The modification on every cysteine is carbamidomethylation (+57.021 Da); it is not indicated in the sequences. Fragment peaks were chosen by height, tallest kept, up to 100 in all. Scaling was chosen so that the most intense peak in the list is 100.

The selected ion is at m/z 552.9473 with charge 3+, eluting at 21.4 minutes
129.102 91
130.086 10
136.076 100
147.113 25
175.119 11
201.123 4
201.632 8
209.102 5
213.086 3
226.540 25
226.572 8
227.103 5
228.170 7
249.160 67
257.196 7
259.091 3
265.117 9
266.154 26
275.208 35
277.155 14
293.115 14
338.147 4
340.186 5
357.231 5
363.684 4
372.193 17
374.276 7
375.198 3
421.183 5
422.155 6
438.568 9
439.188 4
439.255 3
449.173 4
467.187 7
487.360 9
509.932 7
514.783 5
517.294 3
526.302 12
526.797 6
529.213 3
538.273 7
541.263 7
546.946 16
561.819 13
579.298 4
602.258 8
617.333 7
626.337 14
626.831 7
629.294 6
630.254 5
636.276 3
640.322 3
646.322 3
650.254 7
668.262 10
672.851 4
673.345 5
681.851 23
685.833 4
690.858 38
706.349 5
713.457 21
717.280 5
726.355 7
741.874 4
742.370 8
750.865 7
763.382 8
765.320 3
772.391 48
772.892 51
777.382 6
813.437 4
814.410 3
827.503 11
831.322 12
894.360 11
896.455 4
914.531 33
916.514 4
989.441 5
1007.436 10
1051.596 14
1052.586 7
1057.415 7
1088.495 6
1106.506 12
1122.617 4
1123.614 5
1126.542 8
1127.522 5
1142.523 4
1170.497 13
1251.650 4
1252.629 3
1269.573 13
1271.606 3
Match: EVDREIATPDEARR
Confidence in the match: very likely, 90%
PTMs: none
Formula: C67H113N23O26
Mass error: -1.6 ppm
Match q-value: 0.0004
Source protein: 3-keto-5-aminohexanoate cleavage protein (Ferpe_0539, H9UAY4)
Residues: 252-265
Species: Fervidobacterium pennivorans
Residues whose order the peaks leave open: V2-D3, A7-T8, A12-R13
Peak identities:
| m/z | ion |
|---|---|
| 175.119 | y1 |
| 201.123 | a2 |
| 201.632 | y3++ |
| 266.154 | y4++ |
| 363.684 | y6-NH3++ |
| 372.193 | y6++ |
| 438.568 | y11+++ |
| 509.932 | y13+++ |
| 514.783 | y9++ |
| 546.946 | precursor-H2O+++ |
| 579.298 | y10++ |
| 629.294 | b5 |
| 646.322 | y5 |
| 706.349 | y12-NH3++ |
| 726.355 | y6-NH3 |
| 741.874 | b13++ |
| 742.370 | b6 |
| 896.455 | b8-H2O |
| 1126.542 | b10 |
Likely co-fragmented peptide: IYEEAHSNPELVKK, charge 3, m/z 552.96; its peaks: y1 147.113, y2 275.208, b2 277.155, y3 374.276, y4 487.360, y6 713.457, y7 827.503, y8 914.531, y9 1051.596

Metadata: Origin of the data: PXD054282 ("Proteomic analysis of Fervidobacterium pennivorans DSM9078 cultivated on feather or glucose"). The sample was obtained from Fervidobacterium pennivorans DSM 9078. Recorded for this sample: strain: DSM 9078; genome: CP003260. Peptides were generated by digestion with trypsin. Run on Orbitrap Exploris 480.